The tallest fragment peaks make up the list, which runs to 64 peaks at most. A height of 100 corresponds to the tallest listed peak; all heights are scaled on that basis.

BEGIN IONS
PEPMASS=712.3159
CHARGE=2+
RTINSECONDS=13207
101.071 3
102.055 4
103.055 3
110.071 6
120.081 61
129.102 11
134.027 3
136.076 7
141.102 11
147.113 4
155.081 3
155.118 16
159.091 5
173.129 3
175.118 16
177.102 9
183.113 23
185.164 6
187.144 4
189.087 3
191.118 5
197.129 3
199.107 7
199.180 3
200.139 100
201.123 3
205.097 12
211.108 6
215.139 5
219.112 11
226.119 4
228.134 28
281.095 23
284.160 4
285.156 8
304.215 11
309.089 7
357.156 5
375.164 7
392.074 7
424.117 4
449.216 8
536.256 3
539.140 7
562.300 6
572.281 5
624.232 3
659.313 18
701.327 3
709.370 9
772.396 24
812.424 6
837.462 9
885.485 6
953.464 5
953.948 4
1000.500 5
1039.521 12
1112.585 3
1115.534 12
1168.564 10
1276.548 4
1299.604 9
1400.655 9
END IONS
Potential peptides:
  FC(+58.01)DDILSSYFR: 0.99
Mods: carboxymethylation on C2
Precursor error: +3.3 ppm
Cleavages seen: 8 of 10
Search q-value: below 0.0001
Peaks accounted for:
175.12 → y1
572.28 → y4
659.31 → y5
772.40 → y6
885.49 → y7
1000.50 → y8
1115.53 → y9
1276.55 → y10
309.09 → b2
424.12 → b3
539.14 → b4
281.10 → a2
392.07 → internal-C(+58.01)DD
120.08 → imm(F)
136.08 → imm(Y)

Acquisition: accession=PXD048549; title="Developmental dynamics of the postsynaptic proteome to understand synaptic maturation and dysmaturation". Species listed for the study: Callithrix jacchus and Mus musculus. Sample details: health: normal; time: adult; extract: postsynaptic density fraction. The digesting enzyme was trypsin. Instrument: Q Exactive HF-X; fragmentation: HCD.